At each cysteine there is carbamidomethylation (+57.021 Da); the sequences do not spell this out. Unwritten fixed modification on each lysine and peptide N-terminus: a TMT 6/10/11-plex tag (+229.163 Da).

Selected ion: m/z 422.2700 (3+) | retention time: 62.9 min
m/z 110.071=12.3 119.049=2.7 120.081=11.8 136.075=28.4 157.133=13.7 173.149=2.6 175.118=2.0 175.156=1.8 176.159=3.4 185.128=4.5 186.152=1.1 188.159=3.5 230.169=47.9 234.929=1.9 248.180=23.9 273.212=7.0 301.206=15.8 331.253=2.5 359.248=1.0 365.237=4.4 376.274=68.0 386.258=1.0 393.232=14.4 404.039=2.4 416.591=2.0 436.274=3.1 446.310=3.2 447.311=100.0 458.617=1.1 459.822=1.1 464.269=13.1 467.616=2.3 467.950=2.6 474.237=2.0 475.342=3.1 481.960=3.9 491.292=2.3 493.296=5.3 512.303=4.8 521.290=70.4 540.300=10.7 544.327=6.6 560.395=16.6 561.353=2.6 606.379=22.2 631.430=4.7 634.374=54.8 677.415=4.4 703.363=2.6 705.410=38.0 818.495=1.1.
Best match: AYGLALAK (0.99)
Modifications: only the fixed ones
Precursor error: -5.9 ppm
Cleavages seen: 7 of 7
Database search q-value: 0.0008
Measured neutral mass: 1263.788 Da
Stretches of unproven order: none
Fragment matches: 376.274 (y1) | 447.311 (y2) | 560.395 (y3) | 631.430 (y4) | 301.206 (b1) | 464.269 (b2) | 521.290 (b3) | 634.374 (b4) | 705.410 (b5) | 818.495 (b6) | 359.248 (y1-NH3) | 273.212 (a1) | 436.274 (a2) | 493.296 (a3) | 606.379 (a4) | 677.415 (a5) | 416.591 (precursor-NH3+++) | 157.133 (int LA-CO) | 185.128 (int LA) | 136.075 (imm Y) | 230.169 (whole tag)

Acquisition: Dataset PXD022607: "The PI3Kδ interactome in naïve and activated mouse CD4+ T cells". Sample species: Mus musculus. Recorded for this sample: material: CD4+ T cell blasts; extract: streptavidin affinity purification; mixed: p110δ-AviTag vs control pull-down, unstimulated vs TCR-stimulated. Digestion was done with trypsin. Acquisition details: instrument Q Exactive Plus, fragmentation HCD.